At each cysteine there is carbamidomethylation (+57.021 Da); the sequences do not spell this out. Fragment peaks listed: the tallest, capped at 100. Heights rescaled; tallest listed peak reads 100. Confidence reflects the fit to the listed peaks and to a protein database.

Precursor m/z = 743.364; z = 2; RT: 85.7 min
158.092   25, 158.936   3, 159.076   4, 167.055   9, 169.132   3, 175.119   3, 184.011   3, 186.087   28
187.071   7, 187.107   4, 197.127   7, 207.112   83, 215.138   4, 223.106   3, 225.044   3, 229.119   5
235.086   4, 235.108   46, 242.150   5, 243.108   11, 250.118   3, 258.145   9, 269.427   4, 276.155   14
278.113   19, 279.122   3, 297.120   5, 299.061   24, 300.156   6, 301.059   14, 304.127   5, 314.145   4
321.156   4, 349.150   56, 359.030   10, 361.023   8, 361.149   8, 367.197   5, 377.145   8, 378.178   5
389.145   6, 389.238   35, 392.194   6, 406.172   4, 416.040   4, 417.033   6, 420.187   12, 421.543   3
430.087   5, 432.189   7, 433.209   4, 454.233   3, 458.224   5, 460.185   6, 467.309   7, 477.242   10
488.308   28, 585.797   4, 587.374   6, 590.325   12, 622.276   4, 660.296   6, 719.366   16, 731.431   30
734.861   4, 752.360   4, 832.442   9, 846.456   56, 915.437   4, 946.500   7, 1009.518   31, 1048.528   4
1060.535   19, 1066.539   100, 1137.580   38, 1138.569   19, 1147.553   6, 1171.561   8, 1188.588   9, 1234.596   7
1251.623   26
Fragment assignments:
158.092 internal NA-CO
186.087 internal NA
187.107 internal SV
207.112 a2
235.108 b2
243.108 internal NAG
250.118 internal YN-CO
258.145 y2-H2O
276.155 y2
278.113 internal YN
321.156 a3
349.150 b3
389.238 y3
392.194 a4
406.172 internal YNAG
420.187 b4
460.185 b5-NH3
488.308 y4
587.374 y5
731.431 y7
846.456 y8
1009.518 y9
1048.528 y10-H2O
1066.539 y10
1137.580 y11
1234.596 y12-NH3
1251.623 y12
Call: AYNAGYDGSVVLEK 99%
Modified residues: none
Monoisotopic mass: 1484.7147 Da
Intensity explained: 65%
Bond coverage: 10 of 13

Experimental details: Derived from Aquifex aeolicus. Protease for the digest: trypsin. Note that the data were acquired on Q Exactive with HCD fragmentation.